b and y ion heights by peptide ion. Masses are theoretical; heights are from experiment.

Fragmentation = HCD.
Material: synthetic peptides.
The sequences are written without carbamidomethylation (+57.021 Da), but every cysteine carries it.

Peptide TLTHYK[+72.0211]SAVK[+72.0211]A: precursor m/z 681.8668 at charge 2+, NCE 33
215.139  3 [b2]
290.171  100 [y2]
316.187  1 [b3]
389.239  6 [y3]
408.716  2 [b6²⁺]
452.232  3 [b7²⁺]
453.246  15 [b4]
487.751  3 [b8²⁺]
616.309  31 [b5]
816.425  39 [b6]
903.457  26 [b7]
974.494  57 [b8]
1073.563  86 [b9]

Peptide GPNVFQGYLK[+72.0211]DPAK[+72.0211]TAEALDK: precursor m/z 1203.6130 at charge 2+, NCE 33
147.113  47 [y1]
155.081  25 [b2]
368.193  22 [b4]
747.388  23 [y7]
1115.594  100 [y10]
1230.621  38 [y11]
1430.737  26 [y12]
1543.821  33 [y13]
1763.906  59 [y15]

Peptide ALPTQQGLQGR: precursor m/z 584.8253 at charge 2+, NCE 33
175.119  20 [y1]
185.128  10 [b2]
232.140  5 [y2]
282.181  1 [b3]
383.229  2 [b4]
492.765  74 [y9²⁺]
511.287  1 [b5]
549.307  1 [y10²⁺]
658.363  100 [y6]
887.469  92 [y8]
984.522  86 [y9]

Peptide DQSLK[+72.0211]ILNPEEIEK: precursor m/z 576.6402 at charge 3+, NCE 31
147.113  37 [y1]
195.123  1 [y3²⁺]
244.093  41 [b2]
276.155  8 [y2]
322.666  9 [b5²⁺]
331.125  17 [b3]
372.692  57 [y6²⁺]
379.208  1 [b6²⁺]
389.239  16 [y3]
444.209  22 [b4]
518.282  21 [y4]
644.325  51 [b5]
647.325  12 [y5]
744.377  100 [y6]
757.409  15 [b6]
791.404  1 [b13²⁺]
858.420  36 [y7]
870.493  5 [b7]
971.504  11 [y8]
1084.589  6 [y9]

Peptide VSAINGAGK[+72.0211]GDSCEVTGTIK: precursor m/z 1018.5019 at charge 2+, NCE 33
147.113  5 [y1]
187.108  5 [b2]
258.145  2 [b3]
260.197  4 [y2]
371.229  1 [b4]
542.293  22 [b6]
583.772  6 [y11²⁺]
613.330  11 [b7]
683.830  1 [y12²⁺]
925.452  2 [y18²⁺]
1423.673  100 [y13]

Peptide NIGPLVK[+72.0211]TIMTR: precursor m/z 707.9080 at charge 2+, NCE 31
175.119  100 [y1]
228.134  49 [b2]
276.167  5 [y2]
285.156  10 [b3]
382.208  1 [b4]
407.207  12 [y3]
411.231  11 [y6²⁺]
448.266  4 [b8²⁺]
460.765  2 [y7²⁺]
495.293  7 [b5]
517.307  2 [y8²⁺]
520.291  8 [y4]
565.834  18 [y9²⁺]
570.328  1 [b10²⁺]
594.344  15 [y10²⁺]
621.339  23 [y5]
794.477  1 [b7]
821.455  44 [y6]
895.525  5 [b8]
920.523  37 [y7]
1033.607  5 [y8]
1130.660  29 [y9]
1187.682  42 [y10]

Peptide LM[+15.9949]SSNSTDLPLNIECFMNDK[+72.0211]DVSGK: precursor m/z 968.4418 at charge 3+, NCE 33
147.113  41 [y1]
204.134  34 [y2]
261.127  22 [b2]
291.166  100 [y3]
348.159  11 [b3]
390.235  31 [y4]
505.262  36 [y5]
549.234  11 [b5]
705.378  37 [y6]
820.405  38 [y7]
852.340  51 [b8]
934.448  54 [y8]
965.424  53 [b9]
1065.488  62 [y9]
1175.561  12 [b11]
1212.557  46 [y10]
1289.604  10 [b12]
1402.688  8 [b13]

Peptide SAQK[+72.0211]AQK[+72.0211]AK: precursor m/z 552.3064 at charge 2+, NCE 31
147.113  24 [y1]
159.076  52 [b2]
218.150  26 [y2]
273.666  1 [y4²⁺]
287.135  18 [b3]
309.184  1 [y5²⁺]
409.243  7 [y6²⁺]
418.266  38 [y3]
443.735  1 [b7²⁺]
473.272  19 [y7²⁺]
487.251  15 [b4]
508.790  4 [y8²⁺]
546.325  36 [y4]
558.288  6 [b5]
617.362  100 [y5]
686.347  2 [b6]
817.478  70 [y6]
886.463  2 [b7]
945.536  22 [y7]
957.500  1 [b8]
1016.573  1 [y8]

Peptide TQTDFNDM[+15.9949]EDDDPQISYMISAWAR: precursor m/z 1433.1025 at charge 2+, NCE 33
175.119  49 [y1]
230.114  26 [b2]
246.156  15 [y2]
432.235  24 [y3]
446.188  6 [b4]
503.272  16 [y4]
590.305  71 [y5]
703.389  22 [y6]
834.429  39 [y7]
997.492  26 [y8]
1084.524  95 [y9]
1197.609  26 [y10]
1422.720  100 [y12]
1537.747  10 [y13]

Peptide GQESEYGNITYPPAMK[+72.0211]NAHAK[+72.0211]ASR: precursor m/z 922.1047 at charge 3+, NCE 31
175.119  17 [y1]
186.087  24 [b2]
262.151  10 [y2]
315.130  12 [b3]
333.188  8 [y3]
402.162  3 [b4]
531.205  3 [b5]
533.304  2 [y4]
604.341  11 [y5]
629.322  3 [y10²⁺]
713.367  9 [y12²⁺]
741.400  9 [y6]
751.289  1 [b7]
761.893  100 [y13²⁺]
812.437  9 [y7]
843.425  5 [y14²⁺]
865.332  1 [b8]
926.480  5 [y8]
950.491  1 [y16²⁺]
1117.555  5 [y19²⁺]
1126.596  7 [y9]
1257.637  3 [y10]
1328.674  7 [y11]
1425.727  9 [y12]
1522.779  19 [y13]
1838.827  1 [b16]

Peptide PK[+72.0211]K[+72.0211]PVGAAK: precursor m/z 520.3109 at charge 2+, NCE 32
147.113  100 [y1]
218.150  33 [y2]
289.187  6 [y3]
298.176  30 [b2]
346.208  16 [y4]
347.710  2 [b5²⁺]
376.221  10 [b6²⁺]
411.740  4 [b7²⁺]
471.785  6 [y8²⁺]
498.292  30 [b3]
542.330  36 [y6]
595.345  1 [b4]
694.413  1 [b5]
742.446  31 [y7]
751.435  18 [b6]
822.472  6 [b7]
893.509  5 [b8]
942.562  27 [y8]

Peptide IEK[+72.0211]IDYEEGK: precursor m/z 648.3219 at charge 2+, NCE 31
147.113  46 [y1]
204.134  43 [y2]
243.134  57 [b2]
336.184  11 [b5²⁺]
443.250  39 [b3]
462.219  22 [y4]
527.259  32 [y8²⁺]
575.269  13 [b9²⁺]
625.283  45 [y5]
740.310  74 [y6]
853.394  100 [y7]
1053.510  76 [y8]
1092.510  3 [b8]
1182.552  13 [y9]

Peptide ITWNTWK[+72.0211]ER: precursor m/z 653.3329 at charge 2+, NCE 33
175.119  34 [y1]
215.139  21 [b2]
304.162  14 [y2]
504.278  33 [y3]
690.357  44 [y4]
791.405  60 [y5]
905.448  100 [y6]
1091.527  92 [y7]
1192.575  36 [y8]